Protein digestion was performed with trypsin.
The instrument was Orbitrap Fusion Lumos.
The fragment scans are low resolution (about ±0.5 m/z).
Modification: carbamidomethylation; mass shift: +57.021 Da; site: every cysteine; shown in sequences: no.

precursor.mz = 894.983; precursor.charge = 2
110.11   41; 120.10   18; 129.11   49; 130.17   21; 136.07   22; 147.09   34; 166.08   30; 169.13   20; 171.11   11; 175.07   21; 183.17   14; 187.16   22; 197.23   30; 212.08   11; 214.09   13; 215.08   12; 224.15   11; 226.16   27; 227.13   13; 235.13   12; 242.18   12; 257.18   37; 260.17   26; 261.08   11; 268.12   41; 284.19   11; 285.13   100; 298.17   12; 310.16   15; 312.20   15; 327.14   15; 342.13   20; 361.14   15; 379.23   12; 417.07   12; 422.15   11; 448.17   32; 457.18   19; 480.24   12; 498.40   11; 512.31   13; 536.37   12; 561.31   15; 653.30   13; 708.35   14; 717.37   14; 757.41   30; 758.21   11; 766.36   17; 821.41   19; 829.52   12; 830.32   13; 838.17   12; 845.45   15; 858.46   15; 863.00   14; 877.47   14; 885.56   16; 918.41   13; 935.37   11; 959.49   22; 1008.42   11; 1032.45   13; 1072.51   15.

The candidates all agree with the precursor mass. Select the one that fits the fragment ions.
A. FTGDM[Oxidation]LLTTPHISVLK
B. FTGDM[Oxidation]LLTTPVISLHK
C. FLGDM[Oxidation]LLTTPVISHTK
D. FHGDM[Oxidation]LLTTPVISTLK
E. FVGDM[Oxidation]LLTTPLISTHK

FHGDM[Oxidation]LLTTPVISTLK, choice D.

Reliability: confident, 99%
Peak annotations: 285.13 (b2), 129.11 (y1-H2O), 110.11 (immonium H), 257.18 (a2), 147.09 (y1), 448.17 (y4), 757.41 (y7), 260.17 (y2), 959.49 (y9), 342.13 (b3), 821.41 (y15^2), 457.18 (b4), 561.31 (y5), 361.14 (y3), 1072.51 (y10), 858.46 (y8), 717.37 (b6), 1032.45 (b9), 830.32 (b7), 242.18 (y2-H2O), 480.24 (y9^2), 758.21 (y7 13C)